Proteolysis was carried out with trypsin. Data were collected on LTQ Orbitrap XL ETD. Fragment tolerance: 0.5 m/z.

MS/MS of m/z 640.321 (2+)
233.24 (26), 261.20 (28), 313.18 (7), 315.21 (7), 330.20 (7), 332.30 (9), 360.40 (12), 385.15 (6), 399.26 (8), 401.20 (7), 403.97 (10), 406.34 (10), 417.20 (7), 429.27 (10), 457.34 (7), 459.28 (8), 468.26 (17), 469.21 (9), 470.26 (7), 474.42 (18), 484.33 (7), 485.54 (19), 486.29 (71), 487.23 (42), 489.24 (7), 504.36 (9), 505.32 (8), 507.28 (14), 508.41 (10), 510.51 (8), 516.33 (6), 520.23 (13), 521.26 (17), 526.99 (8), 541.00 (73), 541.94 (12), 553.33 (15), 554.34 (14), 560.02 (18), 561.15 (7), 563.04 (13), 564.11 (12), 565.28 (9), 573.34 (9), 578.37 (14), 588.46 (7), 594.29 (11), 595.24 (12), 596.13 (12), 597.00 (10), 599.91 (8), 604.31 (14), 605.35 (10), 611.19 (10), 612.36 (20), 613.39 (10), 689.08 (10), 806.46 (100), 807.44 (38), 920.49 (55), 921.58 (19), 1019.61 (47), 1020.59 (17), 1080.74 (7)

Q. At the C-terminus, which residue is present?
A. That is lysine (K).

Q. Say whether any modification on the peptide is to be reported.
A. No modification to report.

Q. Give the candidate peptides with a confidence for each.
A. LFVNPMATSDGK
Estimated confidence: 99%

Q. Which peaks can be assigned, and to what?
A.
| m/z | ion |
|---|---|
| 233.24 | a2 |
| 261.20 | b2 |
| 332.30 | a3 |
| 360.40 | b3 |
| 403.97 | y8++ |
| 406.34 | y4 |
| 457.34 | b4-NH3 |
| 474.42 | b4 |
| 489.24 | y5-H2O |
| 507.28 | y5 |
| 510.51 | y10++ |
| 553.33 | b5-H2O |
| 578.37 | y6 |
| 806.46 | y8 |
| 807.44 | y8 13C |
| 920.49 | y9 |
| 921.58 | y9 13C |
| 1019.61 | y10 |
| 1020.59 | y10 13C |

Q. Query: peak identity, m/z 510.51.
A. The ion at m/z 510.51 is y10++, corresponding to the last 10 residues (VNPMATSDGK), charge 2+.

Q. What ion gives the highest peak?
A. m/z 806.46 is assigned as y8, that is, the last 8 residues (PMATSDGK), charge 1+.

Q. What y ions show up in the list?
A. y4, y5, y6, y8, y9 and y10.